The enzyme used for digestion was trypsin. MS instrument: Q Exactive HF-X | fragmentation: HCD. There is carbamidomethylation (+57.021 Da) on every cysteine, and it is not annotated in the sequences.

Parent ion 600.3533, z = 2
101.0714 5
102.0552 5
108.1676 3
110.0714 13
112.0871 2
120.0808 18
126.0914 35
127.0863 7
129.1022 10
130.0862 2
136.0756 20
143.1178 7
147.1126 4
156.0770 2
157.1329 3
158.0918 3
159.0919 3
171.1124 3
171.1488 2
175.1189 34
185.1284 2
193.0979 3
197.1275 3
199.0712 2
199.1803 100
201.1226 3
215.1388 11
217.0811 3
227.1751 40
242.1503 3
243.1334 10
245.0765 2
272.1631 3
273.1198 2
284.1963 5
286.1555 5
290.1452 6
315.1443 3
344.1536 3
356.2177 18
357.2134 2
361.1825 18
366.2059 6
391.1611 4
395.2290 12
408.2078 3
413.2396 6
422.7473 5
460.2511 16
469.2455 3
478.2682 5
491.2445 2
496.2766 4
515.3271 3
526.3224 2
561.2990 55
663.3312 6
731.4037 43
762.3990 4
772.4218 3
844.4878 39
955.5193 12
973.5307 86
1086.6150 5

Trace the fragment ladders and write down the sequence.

With m/z 600.3533 and charge 2+, the precursor has a neutral mass of 1198.692 Da.

y series, reading in from the C-terminus, initial value water plus a proton (19.018):
y1 175.1189: +156.1011 = R
y2 290.1452: +115.0263 = D
y3 361.1825: +71.0373 = A
y4 460.2511: +99.0686 = V
y5 561.2990: +101.0479 = T
y(n) 731.4037: +170.1047 = tentatively A + V, or G + L/I, order unknown
y(n) 844.4878: +113.0841 = L/I
y(n) 973.5307: +129.0429 = E
y(n) 1086.6150: +113.0843 = L/I
Interval from the last y ion to the full peptide (MH+): 113.08 = L/I

b ladder, starting at 1.007 for a proton, read from the N-terminus:
b2 227.1751: +226.1678 = a mass that would fit L/I + L/I
b3 356.2177: +129.0426 = E

The steps fix LLEL[170.1047 Da]TVADR, where a mass stands for residues that they leave open. Each L may be isoleucine.

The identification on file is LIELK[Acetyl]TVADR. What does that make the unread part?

K[Acetyl] weighs 170.106, for the gap of 170.1047.
The peptide's calculated mass is 1198.692 Da.

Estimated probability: 99%
Peaks accounted for:
imm(E)	102.0552
imm(R-NH3)	112.0871
imm(K(ac)-NH3)	126.0914
imm(K(ac))	143.1178
y1-NH3	158.0918
internal-VA	171.1124
y1	175.1189
a2	199.1803
internal-TV	201.1226
internal-IE-CO	215.1388
b2	227.1751
internal-IE	243.1334
y2-NH3	273.1198
internal-LK[Acetyl]	284.1963
y2	290.1452
y3-NH3	344.1536
b3	356.2177
y3	361.1825
y6++	366.2059
internal-ELK[Acetyl]-H2O	395.2290
internal-ELK[Acetyl]	413.2396
y7++	422.7473
y4	460.2511
y8-H2O++	478.2682
internal-IELK[Acetyl]	526.3224
y5	561.2990
y6	731.4037
y7	844.4878
y8-H2O	955.5193
y8	973.5307
y9	1086.6150